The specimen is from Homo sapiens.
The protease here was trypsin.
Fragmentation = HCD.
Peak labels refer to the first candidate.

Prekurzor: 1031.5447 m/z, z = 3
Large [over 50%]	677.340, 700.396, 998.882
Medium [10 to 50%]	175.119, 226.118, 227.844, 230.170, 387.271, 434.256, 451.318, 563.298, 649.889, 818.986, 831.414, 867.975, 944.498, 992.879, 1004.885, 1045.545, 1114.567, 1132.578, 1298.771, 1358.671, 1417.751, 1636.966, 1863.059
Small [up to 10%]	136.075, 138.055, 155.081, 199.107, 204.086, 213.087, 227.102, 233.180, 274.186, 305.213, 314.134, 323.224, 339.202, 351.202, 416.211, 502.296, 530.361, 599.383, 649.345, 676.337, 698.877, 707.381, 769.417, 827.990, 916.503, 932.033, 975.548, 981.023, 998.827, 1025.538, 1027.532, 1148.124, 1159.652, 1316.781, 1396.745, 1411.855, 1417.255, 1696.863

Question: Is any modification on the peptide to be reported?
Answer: Yes, report a TMTpro tag on the N-terminus, a TMTpro tag on K15 and phosphorylation on S16.

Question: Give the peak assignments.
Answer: 155.081 -> int PG, 175.119 -> y1, 199.107 -> int PT, 226.118 -> int PQ, 227.102 -> int PE, 274.186 -> y2, 305.213 -> intact tag, 314.134 -> int SPE, 339.202 -> int PQL, 387.271 -> y3, 434.256 -> b1, 502.296 -> y4, 530.361 -> int PK(tmtpro), 563.298 -> b2, 649.345 -> a3, 649.889 -> y9-H3PO4++, 677.340 -> b3, 698.877 -> y9++, 700.396 -> y6, 769.417 -> y7-H3PO4, 818.986 -> y12-H3PO4++, 831.414 -> b5, 867.975 -> y12++, 916.503 -> a6, 932.033 -> y14-H3PO4++, 944.498 -> b6, 975.548 -> y15-H3PO4++, 981.023 -> y14++, 998.882 -> precursor-H3PO4+++, 1025.538 -> precursor-H2O+++, 1027.532 -> b7-H2O, 1045.545 -> b7, 1114.567 -> b8-H2O, 1132.578 -> b8, 1148.124 -> b16-H3PO4++, 1159.652 -> y19-H3PO4++, 1298.771 -> y9-H3PO4, 1358.671 -> b10, 1396.745 -> y9, 1411.855 -> y10-H3PO4, 1636.966 -> y12-H3PO4, 1696.863 -> b13, 1863.059 -> y14-H3PO4

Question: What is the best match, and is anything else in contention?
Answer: (tmtpro)-EENPGLTSPEPQLPK(tmtpro)S(ph)PTDLVR (0.99)

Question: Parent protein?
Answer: Zinc finger and SCAN domain-containing protein 5A (ZSCAN5A, Q9BUG6), residues 230 to 251.

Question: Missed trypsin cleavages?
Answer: Missed cleavage count: 1; located after K15.

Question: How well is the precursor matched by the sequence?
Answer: Theoretical m/z 1031.5435; mass error +1.1 ppm.

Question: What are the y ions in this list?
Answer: y1, y2, y3, y4, y6, y9, y12 and y14.